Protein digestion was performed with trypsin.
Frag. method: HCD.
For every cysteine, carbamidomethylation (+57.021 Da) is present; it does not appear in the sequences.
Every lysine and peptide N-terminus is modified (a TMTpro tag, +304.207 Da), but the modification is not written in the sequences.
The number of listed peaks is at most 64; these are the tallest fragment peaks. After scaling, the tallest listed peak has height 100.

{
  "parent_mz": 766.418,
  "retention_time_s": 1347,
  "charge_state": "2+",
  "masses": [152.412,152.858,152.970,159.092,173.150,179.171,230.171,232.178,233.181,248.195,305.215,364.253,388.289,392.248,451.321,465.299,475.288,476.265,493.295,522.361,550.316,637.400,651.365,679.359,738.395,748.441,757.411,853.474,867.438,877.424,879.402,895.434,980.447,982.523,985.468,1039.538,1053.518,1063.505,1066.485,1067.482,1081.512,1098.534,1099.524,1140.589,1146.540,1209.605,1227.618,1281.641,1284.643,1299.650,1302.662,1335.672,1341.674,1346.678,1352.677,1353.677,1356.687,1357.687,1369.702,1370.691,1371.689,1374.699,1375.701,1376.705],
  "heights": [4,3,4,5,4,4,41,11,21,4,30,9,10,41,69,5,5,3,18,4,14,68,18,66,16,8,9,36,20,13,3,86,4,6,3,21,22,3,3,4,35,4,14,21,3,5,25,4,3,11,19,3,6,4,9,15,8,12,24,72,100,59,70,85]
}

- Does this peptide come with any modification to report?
  No.

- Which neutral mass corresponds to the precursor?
  1530.821 Da, calculated as (m/z − 1.00728) × 2.

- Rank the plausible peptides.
  STGESEWK [0.99]

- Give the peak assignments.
  W immonium 159.09
tag ion 305.22
a1 364.25
b1 392.25
y1 451.32
a2 465.30
b2-H2O 475.29
b2 493.30
b3 550.32
y2 637.40
a4 651.37
b4 679.36
p-H2O++ 757.41
y4 853.47
a6 867.44
b6-H2O 877.42
b6 895.43
y5 982.52
y6 1039.54
a7 1053.52
b7-H2O 1063.51
b7 1081.51
y7 1140.59

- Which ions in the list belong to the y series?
  y1, y2, y4, y5, y6 and y7.